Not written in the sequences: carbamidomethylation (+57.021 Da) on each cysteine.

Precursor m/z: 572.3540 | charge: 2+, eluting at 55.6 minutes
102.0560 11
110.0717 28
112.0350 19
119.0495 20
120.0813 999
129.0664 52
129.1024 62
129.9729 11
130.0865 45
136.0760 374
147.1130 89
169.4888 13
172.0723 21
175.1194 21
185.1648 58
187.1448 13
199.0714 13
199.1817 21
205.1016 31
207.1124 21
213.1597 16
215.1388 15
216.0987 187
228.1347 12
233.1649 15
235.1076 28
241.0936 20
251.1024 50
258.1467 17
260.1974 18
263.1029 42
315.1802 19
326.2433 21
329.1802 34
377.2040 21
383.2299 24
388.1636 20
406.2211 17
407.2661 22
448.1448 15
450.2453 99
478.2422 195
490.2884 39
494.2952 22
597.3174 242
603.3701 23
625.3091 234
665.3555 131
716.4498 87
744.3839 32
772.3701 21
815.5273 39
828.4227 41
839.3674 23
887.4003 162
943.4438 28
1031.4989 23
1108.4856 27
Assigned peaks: 147.1130: y1 +K | 377.2040: y3 +TE | 490.2884: y4 +L | 603.3701: y5 +L | 716.4498: y6 +I | 815.5273: y7 +V | 216.0987: b2 +TN | 329.1802: b3 +L | 129.1024: y1-18 | 130.0865: y1-17 | 258.1467: y2-18 | 199.0714: b2-17 | 102.0560: imm E
Candidates, best first:
1) TNLVILLTEK | good
Calculated mass: 1142.6911 Da
Precursor mass error: +2.1 ppm
Cleavages seen: 7 of 9
Observed mass: 1142.693 Da
Looks chimeric with: RGTYFFDYGNSFLK (3+), giving 260.1974: y2 | 315.1802: b3 | 407.2661: y3 | 478.2422: b4 | 494.2952: y4 | 625.3091: b5 | 828.4227: y7 | 887.4003: b7

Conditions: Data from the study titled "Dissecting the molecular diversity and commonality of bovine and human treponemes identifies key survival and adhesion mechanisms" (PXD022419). Experimental condition: organism: Treponema pedis; material: cell pellet. Protein digestion was performed with trypsin. The instrument was Q Exactive.